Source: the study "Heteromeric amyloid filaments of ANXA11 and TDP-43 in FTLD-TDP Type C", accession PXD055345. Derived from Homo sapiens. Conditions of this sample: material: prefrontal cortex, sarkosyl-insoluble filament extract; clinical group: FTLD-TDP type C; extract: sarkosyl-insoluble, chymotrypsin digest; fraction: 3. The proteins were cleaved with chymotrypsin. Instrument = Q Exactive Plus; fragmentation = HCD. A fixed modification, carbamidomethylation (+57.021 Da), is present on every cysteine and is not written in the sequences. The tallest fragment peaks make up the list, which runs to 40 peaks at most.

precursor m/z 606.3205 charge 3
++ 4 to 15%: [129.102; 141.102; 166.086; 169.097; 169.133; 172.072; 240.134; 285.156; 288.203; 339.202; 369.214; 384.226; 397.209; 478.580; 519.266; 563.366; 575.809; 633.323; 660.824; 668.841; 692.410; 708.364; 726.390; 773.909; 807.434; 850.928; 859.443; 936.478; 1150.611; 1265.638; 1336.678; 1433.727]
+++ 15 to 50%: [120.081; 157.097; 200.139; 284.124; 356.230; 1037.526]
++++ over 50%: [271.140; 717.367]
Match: VGNLPADITEDEFKRL
Confidence: near certain, 99%
Mods: none
Formula: C80H129N21O27
Calculated monoisotopic mass: 1815.9367 Da
Precursor mass error: +1.6 ppm
Matched intensity: 89%
Bond coverage: 13 of 15
Protein: Splicing factor, proline- and glutamine-rich (SFPQ, P23246)
Position in protein: 301-316
Precursor neutral mass: 1815.940 Da
Assigned peaks: y2 288.203; y4 563.366; y5 692.410; y6 807.434; y7 936.478; y8 1037.526; y8(2+) 519.266; y9 1150.611; y9(2+) 575.809; y10 1265.638; y10(2+) 633.323; y11 1336.678; y11(2+) 668.841; y12 1433.727; y12(2+) 717.367; y13(2+) 773.909; y15(2+) 859.443; b2 157.097; b3 271.140; b4 384.226; y3-17(2+) 200.139; y12-18(2+) 708.364; y15-17(2+) 850.928; a2 129.102; a4 356.230; PA-28 internal 141.102; PA internal 169.097; GN internal 172.072; PAD internal 284.124; GNL internal 285.156; LPAD internal 397.209; immonium F 120.081